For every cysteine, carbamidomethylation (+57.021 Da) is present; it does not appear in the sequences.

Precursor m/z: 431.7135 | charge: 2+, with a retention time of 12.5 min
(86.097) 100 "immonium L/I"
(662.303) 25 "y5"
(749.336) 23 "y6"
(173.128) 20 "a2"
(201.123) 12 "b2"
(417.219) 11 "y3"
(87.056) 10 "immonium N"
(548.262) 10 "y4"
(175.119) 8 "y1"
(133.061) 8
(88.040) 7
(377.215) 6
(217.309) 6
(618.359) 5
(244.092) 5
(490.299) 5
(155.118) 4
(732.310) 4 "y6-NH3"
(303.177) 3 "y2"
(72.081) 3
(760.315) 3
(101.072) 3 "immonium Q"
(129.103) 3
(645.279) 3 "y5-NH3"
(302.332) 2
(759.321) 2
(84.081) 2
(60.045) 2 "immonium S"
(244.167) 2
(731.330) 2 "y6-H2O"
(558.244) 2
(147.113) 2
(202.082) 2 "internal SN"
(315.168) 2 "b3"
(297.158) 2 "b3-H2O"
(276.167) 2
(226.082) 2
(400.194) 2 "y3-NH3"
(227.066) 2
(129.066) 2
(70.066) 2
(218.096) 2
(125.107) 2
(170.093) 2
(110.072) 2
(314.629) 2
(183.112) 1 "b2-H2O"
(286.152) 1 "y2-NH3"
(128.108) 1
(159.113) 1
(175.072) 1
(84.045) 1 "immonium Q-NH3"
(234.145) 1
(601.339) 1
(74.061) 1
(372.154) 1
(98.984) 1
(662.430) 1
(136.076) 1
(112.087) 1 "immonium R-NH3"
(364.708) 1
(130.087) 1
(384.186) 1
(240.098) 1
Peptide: LSNMNQR 0.50 or ISNMNQR 0.50
I/L variants: identical fragment masses.
Observed mass: 861.412 Da
Likely also present: DQQITTR, 2+, precursor 431.22. Ions: 244.09 [b2]; 276.17 [y2]; 372.15 [b3]; 377.22 [y3]; 490.30 [y4]; 618.36 [y5]

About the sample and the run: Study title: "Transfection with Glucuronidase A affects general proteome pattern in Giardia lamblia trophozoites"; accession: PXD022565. Species sampled: Giardia duodenalis assemblage B. Sample conditions: strain: WBC6; material: trophozoites; genotype: wild type (untransfected); medium: modified TYI-S-33. The digestion used trypsin. The peptide ions were fragmented by HCD; the mass spectrometer was Q Exactive HF.